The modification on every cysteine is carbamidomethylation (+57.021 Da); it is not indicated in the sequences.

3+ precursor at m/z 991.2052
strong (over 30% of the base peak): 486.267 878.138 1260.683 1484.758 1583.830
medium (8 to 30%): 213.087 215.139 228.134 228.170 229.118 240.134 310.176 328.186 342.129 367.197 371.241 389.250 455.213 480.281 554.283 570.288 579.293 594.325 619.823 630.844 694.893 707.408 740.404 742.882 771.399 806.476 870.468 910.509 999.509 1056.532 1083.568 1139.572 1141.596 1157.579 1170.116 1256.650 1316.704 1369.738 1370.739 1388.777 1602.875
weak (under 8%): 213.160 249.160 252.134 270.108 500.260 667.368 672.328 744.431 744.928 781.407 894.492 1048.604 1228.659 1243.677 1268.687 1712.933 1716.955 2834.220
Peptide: TIRN[Deamidated]GEVVEGTVIDVKPDEIVLNIGYK, probability 99%
Modified residues: deamidation on N4; Chemical formula: C132H219N33O44; Monoisotopic mass: 2970.5914 Da; Mass error: +0.8 ppm; Explained intensity: 82%; Bond coverage: 21 of 26; Species: Roseburia intestinalis; Order not shown by the fragments: T1-I2, G5-E6, P17-D18, E19-I20, Y26-K27
Marked peaks: [(213.087, "int. PD"), (213.160, "int. VI"), (215.139, "b2"), (228.134, "int. LN"), (228.170, "int. VK"), (229.118, "int. EV"), (310.176, "y2"), (328.186, "int. EVV"), (342.129, "int. PDE"), (367.197, "y3"), (371.241, "b3"), (455.213, "int. PDEI"), (480.281, "y4"), (486.267, "b4"), (500.260, "b9++"), (554.283, "int. PDEIV"), (570.288, "b11-H2O++"), (579.293, "b11++"), (594.325, "y5"), (619.823, "b12-H2O++"), (630.844, "y11++"), (667.368, "int. PDEIVL"), (672.328, "b6"), (694.893, "y12++"), (707.408, "y6"), (742.882, "b14++"), (744.431, "y13++"), (744.928, "y13++ iso1"), (771.399, "b7"), (806.476, "y7"), (870.468, "b8"), (999.509, "b9"), (1048.604, "y9"), (1056.532, "b10"), (1083.568, "b20++"), (1139.572, "b11-H2O"), (1157.579, "b11"), (1228.659, "a12"), (1243.677, "y23++"), (1256.650, "b12"), (1260.683, "y11"), (1369.738, "b13"), (1370.739, "b13 iso1"), (1388.777, "y12"), (1484.758, "b14"), (1583.830, "b15"), (1602.875, "y14")]

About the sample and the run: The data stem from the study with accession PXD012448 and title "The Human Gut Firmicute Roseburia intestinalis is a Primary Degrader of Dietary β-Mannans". The sample comes from Roseburia intestinalis L1-82. Conditions of this sample: strain: L1-82; genome: PRJNA30005; medium: YCFA with 0.5% glucose; time: mid-exponential phase. Digest: trypsin. Acquired on Q Exactive with HCD.